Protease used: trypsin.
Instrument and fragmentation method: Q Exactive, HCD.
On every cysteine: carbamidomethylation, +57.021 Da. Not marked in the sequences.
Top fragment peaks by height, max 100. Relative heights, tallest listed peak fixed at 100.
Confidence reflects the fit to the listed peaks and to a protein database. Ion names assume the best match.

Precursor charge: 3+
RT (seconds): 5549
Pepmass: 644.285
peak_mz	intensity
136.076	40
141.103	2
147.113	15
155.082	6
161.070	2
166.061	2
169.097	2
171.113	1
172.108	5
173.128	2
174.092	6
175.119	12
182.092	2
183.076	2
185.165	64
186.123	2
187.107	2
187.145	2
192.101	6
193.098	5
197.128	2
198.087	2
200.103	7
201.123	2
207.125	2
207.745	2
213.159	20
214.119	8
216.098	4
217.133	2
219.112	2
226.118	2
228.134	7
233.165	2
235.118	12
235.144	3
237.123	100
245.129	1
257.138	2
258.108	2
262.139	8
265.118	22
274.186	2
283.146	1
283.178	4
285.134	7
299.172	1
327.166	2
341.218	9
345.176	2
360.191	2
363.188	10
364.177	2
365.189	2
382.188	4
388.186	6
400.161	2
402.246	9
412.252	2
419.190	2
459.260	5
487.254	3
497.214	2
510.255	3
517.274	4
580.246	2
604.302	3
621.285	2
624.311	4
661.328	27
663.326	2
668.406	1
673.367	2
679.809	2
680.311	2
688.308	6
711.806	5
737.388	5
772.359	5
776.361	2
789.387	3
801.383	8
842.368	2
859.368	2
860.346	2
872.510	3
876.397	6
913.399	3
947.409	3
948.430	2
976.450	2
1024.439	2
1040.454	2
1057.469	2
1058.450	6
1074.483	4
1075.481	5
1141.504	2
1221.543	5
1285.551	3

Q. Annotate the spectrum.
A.
m/z 175.119: y1 +R
m/z 274.186: y2 +V
m/z 402.246: y3 +Q
m/z 517.274: y4 +D
m/z 604.302: y5 +S
m/z 661.328: y6 +G
m/z 789.387: y7 +Q
m/z 1285.551: y11
m/z 711.806: y12 2+ +H
m/z 265.118: b2 +TY
m/z 772.359: y7-NH3
m/z 1074.483: y10-CH4SO
m/z 1221.543: y11-CH4SO
m/z 679.809: y12-CH4SO 2+
m/z 388.186: b6-H2O 2+
m/z 237.123: a2
m/z 382.188: int(FPH)
m/z 400.161: int(HFD)
m/z 497.214: int(PHFD)
m/z 136.076: imm(Y)
m/z 680.311: y12-CH4SO 2+ isotope
m/z 1075.481: y10-CH4SO isotope

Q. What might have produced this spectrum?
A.
  TYFPHFDM(+15.99)SQGSDQVR (confidence 99%)

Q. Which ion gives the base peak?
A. Peak m/z 237.123 -> a2: the first 2 residues (TY), charge 1+, minus CO.

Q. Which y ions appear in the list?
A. y1, y2, y3, y4, y5, y6, y7, y11 and y12.

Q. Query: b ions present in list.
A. b2.